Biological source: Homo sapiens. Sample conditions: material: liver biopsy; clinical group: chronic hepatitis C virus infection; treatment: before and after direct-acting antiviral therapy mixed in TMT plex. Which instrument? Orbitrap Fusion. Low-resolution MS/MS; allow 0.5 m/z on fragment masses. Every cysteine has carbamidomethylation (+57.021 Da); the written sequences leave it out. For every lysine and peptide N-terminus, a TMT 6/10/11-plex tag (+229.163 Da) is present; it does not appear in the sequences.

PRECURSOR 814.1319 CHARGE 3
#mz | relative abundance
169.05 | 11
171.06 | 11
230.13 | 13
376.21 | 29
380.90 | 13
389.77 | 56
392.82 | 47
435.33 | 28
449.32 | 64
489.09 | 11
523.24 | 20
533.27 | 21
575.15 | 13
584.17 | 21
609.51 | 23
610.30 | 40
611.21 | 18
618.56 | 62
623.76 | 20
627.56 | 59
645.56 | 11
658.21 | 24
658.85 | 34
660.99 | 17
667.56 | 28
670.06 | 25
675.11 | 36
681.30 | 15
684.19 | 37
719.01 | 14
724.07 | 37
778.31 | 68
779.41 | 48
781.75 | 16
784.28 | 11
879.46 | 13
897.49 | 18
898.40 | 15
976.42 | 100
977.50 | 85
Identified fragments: 376.21: y1, 523.24: y2, 610.30: y3, 681.30: y4, 778.31: y5, 389.77: y5++, 879.46: y6, 976.42: y7, 675.11: y11++, 392.82: b3-H3PO4++, 897.49: b4-H3PO4, 449.32: b4-H3PO4++, 533.27: b6-H3PO4++, 627.56: b8-H3PO4++, 684.19: b9-H3PO4++, 611.21: y3 iso1
Interpretation: KQS[+79.9663]LPATSIPTPASFK (confident)
Precursor error: -0.3 ppm | Bonds covered: 8 of 15 | Protein: E3 SUMO-protein ligase RanBP2 (RANBP2, P49792) | Species: Homo sapiens | Precursor neutral mass: 2439.374 Da | Order not shown by the fragments: K1-P5, A6-I9